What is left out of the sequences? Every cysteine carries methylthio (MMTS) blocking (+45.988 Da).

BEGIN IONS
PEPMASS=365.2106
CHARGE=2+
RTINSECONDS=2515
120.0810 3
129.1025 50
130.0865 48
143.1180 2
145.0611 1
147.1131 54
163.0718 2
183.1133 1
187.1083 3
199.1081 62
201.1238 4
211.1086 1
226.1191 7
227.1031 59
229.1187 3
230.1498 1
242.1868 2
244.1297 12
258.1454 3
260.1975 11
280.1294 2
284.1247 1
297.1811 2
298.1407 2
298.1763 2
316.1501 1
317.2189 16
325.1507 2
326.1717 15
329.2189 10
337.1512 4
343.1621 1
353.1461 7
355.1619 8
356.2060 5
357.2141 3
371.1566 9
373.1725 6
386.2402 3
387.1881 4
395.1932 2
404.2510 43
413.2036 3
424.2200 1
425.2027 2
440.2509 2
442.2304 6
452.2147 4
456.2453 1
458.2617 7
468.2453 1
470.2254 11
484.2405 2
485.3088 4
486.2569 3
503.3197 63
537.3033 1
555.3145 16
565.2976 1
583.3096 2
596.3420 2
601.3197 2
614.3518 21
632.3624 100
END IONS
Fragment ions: 129.10 is y1-H2O; 130.09 is y1-NH3; 145.06 is internal-SG; 147.11 is y1; 187.11 is internal-VS; 199.11 is a2; 201.12 is internal-EV-CO; 211.11 is internal-EV-H2O; 226.12 is internal-VSG-H2O; 227.10 is b2; 229.12 is internal-EV; 242.19 is y2-H2O; 244.13 is internal-VSG; 258.15 is internal-SGL; 260.20 is y2; 298.14 is internal-EVS-H2O; 298.18 is a3; 316.15 is internal-EVS; 317.22 is y3; 326.17 is b3; 356.21 is prec-H2O++; 357.21 is internal-VSGL; 373.17 is internal-EVSG; 386.24 is y4-H2O; 395.19 is b4-H2O; 404.25 is y4; 413.20 is b4; 442.23 is a5; 452.21 is b5-H2O; 470.23 is b5; 485.31 is y5-H2O; 503.32 is y5; 555.31 is a6; 565.30 is b6-H2O; 583.31 is b6; 614.35 is y6-H2O; 632.36 is y6
Putative IDs:
#1 PEVSGLK (prob. 0.99)
Theoretical neutral mass: 728.4069 Da; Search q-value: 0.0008; Precursor neutral mass: 728.407 Da; Cleavage: one end was not made by the enzyme; Residues whose order the peaks leave open: none

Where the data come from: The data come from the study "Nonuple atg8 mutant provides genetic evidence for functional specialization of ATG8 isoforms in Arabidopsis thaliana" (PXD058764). This sample is of Arabidopsis thaliana origin. Conditions of this sample: strain: Col-0; material: seedlings, 7-day-old; extract: streptavidin pull-down of biotinylated proteins, on-bead trypsin digest. Enzyme used for proteolysis: trypsin. For these measurements the instrument was Orbitrap Exploris 480 and fragmentation was done by HCD.